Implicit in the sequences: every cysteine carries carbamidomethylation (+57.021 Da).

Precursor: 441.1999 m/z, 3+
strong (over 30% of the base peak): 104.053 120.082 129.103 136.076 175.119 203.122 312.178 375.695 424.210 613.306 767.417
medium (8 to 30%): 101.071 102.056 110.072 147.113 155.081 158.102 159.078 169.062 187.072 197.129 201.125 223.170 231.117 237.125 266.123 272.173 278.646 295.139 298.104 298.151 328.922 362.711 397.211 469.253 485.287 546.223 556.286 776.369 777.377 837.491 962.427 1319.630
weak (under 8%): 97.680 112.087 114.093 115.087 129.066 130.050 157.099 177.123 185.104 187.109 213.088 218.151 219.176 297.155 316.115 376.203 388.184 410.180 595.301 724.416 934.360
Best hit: MVEGEYGSGGHAK
Reliability: confident, 99%
Could also be: none close
Formula: C55H84N16O20S; Calculated mass: 1320.5769 Da; Precursor error: +0.8 ppm; Share of listed intensity explained: 48%; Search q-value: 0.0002; Protein's organism: Enterobacter cloacae
Peak labels:
102.056  immonium E
104.053  immonium M
110.072  immonium H
129.103  y1-H2O
136.076  immonium Y
147.113  y1
201.125  y2-NH3
203.122  a2
218.151  y2
231.117  b2
266.123  int GHA
278.646  y6^2+
298.104  int EGE-H2O
298.151  y7-H2O^2+
316.115  int EGE
469.253  y5
546.223  b5
556.286  y6
595.301  y7-H2O
613.306  y7
776.369  y8
962.427  y10

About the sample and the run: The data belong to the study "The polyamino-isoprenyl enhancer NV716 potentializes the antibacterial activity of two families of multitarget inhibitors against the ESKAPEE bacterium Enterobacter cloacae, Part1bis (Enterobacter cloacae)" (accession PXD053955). Sample from Enterobacter cloacae. Sample details: strain: ATCC 23355; material: cell lysate; extract: streptavidin enrichment of click-labelled proteins. The enzyme used for digestion was trypsin. Tandem mass spectra were obtained on Q Exactive Plus. Charge deconvolution was applied to those fragments whose charge was readable.